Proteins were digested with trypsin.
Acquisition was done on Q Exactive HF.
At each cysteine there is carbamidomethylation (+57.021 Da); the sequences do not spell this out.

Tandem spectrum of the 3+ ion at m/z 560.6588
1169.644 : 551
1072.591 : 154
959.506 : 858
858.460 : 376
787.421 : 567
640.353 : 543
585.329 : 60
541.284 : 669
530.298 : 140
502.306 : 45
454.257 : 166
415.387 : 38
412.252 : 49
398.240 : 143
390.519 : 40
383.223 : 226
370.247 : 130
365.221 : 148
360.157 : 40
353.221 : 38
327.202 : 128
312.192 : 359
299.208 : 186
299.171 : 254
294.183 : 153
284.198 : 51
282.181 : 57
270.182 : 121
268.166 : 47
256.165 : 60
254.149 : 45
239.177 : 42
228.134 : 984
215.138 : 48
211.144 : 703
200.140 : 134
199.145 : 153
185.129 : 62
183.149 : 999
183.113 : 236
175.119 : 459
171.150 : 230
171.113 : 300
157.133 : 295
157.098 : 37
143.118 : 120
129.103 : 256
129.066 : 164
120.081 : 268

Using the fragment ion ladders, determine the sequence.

Given a precursor m/z of 560.6588 and a charge of 3+, the neutral mass equals 1678.955 Da.

y-ion series, C-terminus onward, starting at 19.018 (water plus a proton):
y1 175.119: +156.101 = R
y ion 454.257: +279.138 = a gap of unknown composition
y ion 541.284: +87.027 = S
y ion 640.353: +99.069 = V
y ion 787.421: +147.068 = F
y ion 858.460: +71.039 = A
y ion 959.506: +101.046 = T
y ion 1072.591: +113.085 = L/I
y ion 1169.644: +97.053 = P
Between the last y ion and the whole peptide (MH+): 510.32 = a gap of unknown composition

From a start of one proton (1.007), the b ions read from the N-terminal end:
b ion 129.066: +128.059 = a gap consistent with Q, or A + G
b ion 228.134: +99.068 = V
b ion 327.202: +99.068 = V
b ion 398.240: +71.038 = A

Given the precursor mass, the b ion at 398.240 and the y ion at 1169.644 break bonds that are 113.09 apart: L/I

The steps fix <128.059>VVALPLTAFVS<279.138>R, where a mass stands for residues that they leave open. Leu and Ile weigh the same, so both are written L.

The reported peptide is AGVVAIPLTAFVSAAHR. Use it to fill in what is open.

The gap of 128.059 is AG, calculated 128.059.
The gap of 279.138 is AAH, calculated 279.133.
Its calculated mass is 1678.952 Da, and the precursor gives 1678.955.

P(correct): 0.99
Ions assigned: {"immonium F": 120.081, "b2": 129.066, "GV-CO internal": 129.103, "VA-CO internal": 143.118, "GV internal": 157.098, "AI-CO internal": 157.133, "VA internal": 171.113, "VV-CO internal": 171.150, "y1": 175.119, "IP-CO internal": 183.149, "AI internal": 185.129, "VV internal": 199.145, "a3": 200.140, "IP internal": 211.144, "LT internal": 215.138, "b3": 228.134, "GVV internal": 256.165, "VVA internal": 270.182, "AIP internal": 282.181, "VAI internal": 284.198, "PLT-H2O internal": 294.183, "a4": 299.208, "PLT internal": 312.192, "b4": 327.202, "a5": 370.247, "b5": 398.240, "y4": 454.257, "PLTAF internal": 530.298, "y5": 541.284, "y11 2+": 585.329, "y6": 640.353, "y7": 787.421, "y8": 858.460, "y9": 959.506, "y10": 1072.591, "y11": 1169.644}